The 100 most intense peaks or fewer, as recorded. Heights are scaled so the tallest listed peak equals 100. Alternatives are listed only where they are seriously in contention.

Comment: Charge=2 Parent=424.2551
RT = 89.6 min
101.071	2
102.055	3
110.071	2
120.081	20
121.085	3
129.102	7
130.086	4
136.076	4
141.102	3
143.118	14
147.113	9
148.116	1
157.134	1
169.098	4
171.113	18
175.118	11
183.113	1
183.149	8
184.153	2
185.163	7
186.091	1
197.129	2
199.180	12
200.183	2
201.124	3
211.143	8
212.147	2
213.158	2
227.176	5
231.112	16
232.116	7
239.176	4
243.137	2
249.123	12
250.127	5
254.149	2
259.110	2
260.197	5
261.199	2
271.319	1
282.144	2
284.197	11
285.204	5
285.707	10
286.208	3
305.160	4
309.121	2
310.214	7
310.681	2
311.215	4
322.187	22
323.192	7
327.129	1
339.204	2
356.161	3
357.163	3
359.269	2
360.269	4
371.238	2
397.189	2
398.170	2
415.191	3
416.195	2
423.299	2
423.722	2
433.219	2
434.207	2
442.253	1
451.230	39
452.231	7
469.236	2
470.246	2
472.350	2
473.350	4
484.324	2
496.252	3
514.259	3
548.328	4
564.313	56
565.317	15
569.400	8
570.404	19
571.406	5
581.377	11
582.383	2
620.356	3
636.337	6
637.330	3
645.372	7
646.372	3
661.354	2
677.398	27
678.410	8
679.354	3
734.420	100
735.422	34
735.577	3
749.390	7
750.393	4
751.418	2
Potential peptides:
* LGLIEFR, secure, 99%
Modified residues: none | Chemical formula: C40H66N10O10 | Mass error: -0.8 ppm | Share of listed intensity explained: 57% | Precursor neutral mass: 846.496 Da
Interpreted peaks: 734.42 is y6, 564.31 is y4, 451.23 is y3, 735.42 is y6 iso1, 677.40 is y5, 322.19 is y2, 120.08 is immonium F, 171.11 is b2, 565.32 is y4 iso1, 143.12 is a2, 199.18 is int LI-CO, 175.12 is y1, 284.20 is b3, 323.19 is y2 iso1, 452.23 is y3 iso1, 227.18 is int LI, 305.16 is y2-NH3, 102.06 is immonium E, 121.09 is immonium F iso1, 433.22 is y3-H2O, 339.20 is y5^2, 434.21 is y3-NH3, 200.18 is int LI-CO iso1

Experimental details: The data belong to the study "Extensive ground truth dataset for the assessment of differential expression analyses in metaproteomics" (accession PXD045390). Digestion enzyme: trypsin. MS instrument: Orbitrap Exploris 480 | fragmentation: HCD.